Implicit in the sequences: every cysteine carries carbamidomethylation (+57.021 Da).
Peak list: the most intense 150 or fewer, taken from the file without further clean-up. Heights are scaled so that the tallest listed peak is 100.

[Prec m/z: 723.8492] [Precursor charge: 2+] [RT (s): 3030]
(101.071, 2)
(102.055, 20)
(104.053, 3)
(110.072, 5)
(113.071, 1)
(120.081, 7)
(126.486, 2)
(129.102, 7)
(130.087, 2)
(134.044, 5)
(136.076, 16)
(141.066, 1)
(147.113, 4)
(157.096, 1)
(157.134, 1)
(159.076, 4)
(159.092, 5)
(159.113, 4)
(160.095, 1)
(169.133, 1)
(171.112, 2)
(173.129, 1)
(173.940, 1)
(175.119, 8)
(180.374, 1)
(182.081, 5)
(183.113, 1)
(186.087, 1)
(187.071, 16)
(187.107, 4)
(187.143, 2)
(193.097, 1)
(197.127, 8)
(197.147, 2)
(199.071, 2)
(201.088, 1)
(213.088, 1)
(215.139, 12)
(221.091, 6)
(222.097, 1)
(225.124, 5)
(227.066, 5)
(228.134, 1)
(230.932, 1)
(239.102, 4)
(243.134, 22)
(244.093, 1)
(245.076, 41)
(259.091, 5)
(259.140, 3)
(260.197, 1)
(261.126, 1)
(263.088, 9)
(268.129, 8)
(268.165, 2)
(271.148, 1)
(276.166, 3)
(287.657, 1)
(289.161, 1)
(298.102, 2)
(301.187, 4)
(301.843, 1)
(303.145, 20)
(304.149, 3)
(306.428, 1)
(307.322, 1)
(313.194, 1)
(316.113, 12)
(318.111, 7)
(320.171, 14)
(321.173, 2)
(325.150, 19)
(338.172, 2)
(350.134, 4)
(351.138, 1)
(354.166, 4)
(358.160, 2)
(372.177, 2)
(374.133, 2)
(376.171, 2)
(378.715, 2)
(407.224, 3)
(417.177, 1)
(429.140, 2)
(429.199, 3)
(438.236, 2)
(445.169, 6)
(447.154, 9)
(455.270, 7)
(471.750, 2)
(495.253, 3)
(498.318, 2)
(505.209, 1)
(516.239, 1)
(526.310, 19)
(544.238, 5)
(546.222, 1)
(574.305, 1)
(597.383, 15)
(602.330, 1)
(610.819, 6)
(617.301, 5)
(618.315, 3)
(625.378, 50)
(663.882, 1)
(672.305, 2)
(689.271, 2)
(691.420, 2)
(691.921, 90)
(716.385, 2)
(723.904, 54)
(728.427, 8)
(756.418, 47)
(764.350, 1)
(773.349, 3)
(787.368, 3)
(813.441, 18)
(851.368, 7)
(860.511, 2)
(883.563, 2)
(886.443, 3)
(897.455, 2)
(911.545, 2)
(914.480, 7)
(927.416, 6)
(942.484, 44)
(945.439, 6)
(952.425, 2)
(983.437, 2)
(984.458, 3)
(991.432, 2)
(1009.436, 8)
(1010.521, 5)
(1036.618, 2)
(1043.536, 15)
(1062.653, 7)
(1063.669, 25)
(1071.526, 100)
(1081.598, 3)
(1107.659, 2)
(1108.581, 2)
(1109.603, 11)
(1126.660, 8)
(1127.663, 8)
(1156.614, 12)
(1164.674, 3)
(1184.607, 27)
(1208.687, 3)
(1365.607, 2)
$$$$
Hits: {"RNLAAVMGEELED": "99%"}
Modified residues: none | Share of listed intensity explained: 45% | Cleavages seen: 10 of 12 | Order taken from the database: R1-N2, L3-A4
Fragment ions:
y1+ +D	134.044
y2+ +E	263.088
y3+ +L	376.171
y4+ +E	505.209
b2+ +RN	271.148
b4+ +LA	455.270
b5+ +A	526.310
b6+ +V	625.378
b6++	313.194
b7+ +M	756.418
b7++	378.715
b8+ +G	813.441
b8++	407.224
b9+ +E	942.484
b9++	471.750
b10+ +E	1071.526
b11+ +L	1184.607
y2-H2O+	245.076
y3-H2O+	358.160
a5+	498.318
a6+	597.383
a7+	728.427
a10+	1043.536
a11+	1156.614
int. GEE-H2O	298.102
int. GEE	316.113
int. MGE	318.111
int. EEL-H2O	354.166
int. EEL	372.177
int. GEEL	429.199
int. MGEE	447.154
immonium E	102.055
immonium M	104.053

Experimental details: Organism(s): Sordaria macrospora. Proteogenomics study refining the genome annotation of the model fungus Sordaria macrospora by combining database searches, six-frame translation and de novo peptide sequencing. Wild-type mycelium was grown in different media (BMM, CM, SWG) and for different times (2 to 7 days) to cover developmental and physiological states, including detection of A-to-I RNA editing events. Sample conditions: strain: R19027 (wild type); genotype: wild type; genome: PRJNA391581; material: mycelium; time: 7 days; medium: BMM liquid medium; method: trypsin digestion, pH 8. The digesting enzyme was trypsin.